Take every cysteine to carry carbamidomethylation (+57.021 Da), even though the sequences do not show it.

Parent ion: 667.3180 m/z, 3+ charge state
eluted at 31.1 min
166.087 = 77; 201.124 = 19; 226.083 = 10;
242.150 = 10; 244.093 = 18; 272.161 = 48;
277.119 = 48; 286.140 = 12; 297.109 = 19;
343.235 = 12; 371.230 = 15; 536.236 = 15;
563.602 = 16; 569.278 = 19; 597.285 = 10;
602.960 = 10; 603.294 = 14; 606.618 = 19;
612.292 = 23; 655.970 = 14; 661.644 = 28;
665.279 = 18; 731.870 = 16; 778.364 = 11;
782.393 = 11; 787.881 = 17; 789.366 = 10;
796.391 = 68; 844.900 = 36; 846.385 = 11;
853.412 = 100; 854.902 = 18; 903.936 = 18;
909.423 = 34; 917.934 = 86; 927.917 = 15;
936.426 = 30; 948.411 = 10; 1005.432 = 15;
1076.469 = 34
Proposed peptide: KYEDEINKRTNAENEF, 0.99
Monoisotopic mass: 1998.9283 Da; Error: +1.9 ppm; Matched intensity: 65%; Bonds covered: 9 of 15; Taxon: Homo sapiens; Neutral mass: 1998.932 Da
Identified fragments:
mz,ion
166.09,y1
226.08,int EN-H2O
244.09,int EN
277.12,y2-H2O
536.24,b4
661.64,prec-NH3^3+
665.28,b5
731.87,b12^2+
778.36,b6
787.88,b13-NH3^2+
796.39,b13^2+
844.90,b14-NH3^2+
846.39,y14-NH3^2+
853.41,b14^2+
854.90,y14^2+
909.42,b15-NH3^2+
917.93,b15^2+
927.92,y15-NH3^2+
936.43,y15^2+

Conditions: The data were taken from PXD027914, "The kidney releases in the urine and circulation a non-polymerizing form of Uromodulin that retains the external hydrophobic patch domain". The sample derives from Homo sapiens. Digestion of the proteins employed chymotrypsin. Acquired with HCD fragmentation.